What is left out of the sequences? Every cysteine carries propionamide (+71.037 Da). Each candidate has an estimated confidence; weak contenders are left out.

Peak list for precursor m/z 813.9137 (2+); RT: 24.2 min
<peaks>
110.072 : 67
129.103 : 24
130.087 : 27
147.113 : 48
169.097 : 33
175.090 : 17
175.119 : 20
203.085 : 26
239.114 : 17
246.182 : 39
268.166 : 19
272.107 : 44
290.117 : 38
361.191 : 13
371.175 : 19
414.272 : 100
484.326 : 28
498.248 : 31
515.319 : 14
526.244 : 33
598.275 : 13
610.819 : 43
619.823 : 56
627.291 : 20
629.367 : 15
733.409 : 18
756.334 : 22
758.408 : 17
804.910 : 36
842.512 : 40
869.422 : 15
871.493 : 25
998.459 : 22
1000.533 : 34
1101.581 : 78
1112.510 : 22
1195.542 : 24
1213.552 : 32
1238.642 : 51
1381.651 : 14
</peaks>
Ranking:
#1 MASVHTELENTPAVK 99%
Theoretical neutral mass: 1625.8083 Da | Error: +2.8 ppm | Share of listed intensity explained: 90% | Backbone bonds with an ion: 12 of 14 | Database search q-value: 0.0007 | Observed mass: 1625.813 Da
Ions assigned: {"110.072": "imm H", "129.103": "y1-H2O", "130.087": "y1-NH3", "147.113": "y1", "169.097": "int PA", "175.090": "a2", "203.085": "b2", "239.114": "int HT", "246.182": "y2", "268.166": "int PAV", "272.107": "b3-H2O", "290.117": "b3", "371.175": "b4-H2O", "414.272": "y4", "498.248": "a5", "515.319": "y5", "526.244": "b5", "598.275": "b11-H2O++", "610.819": "y11-H2O++", "619.823": "y11++", "627.291": "b6", "629.367": "y6", "756.334": "b7", "758.408": "y7", "804.910": "precursor-H2O++", "869.422": "b8", "871.493": "y8", "998.459": "b9", "1000.533": "y9", "1101.581": "y10", "1112.510": "b10", "1195.542": "b11-H2O", "1213.552": "b11", "1238.642": "y11", "1381.651": "b13"}

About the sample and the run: The sample was digested using trypsin. Note that the instrument was Q Exactive.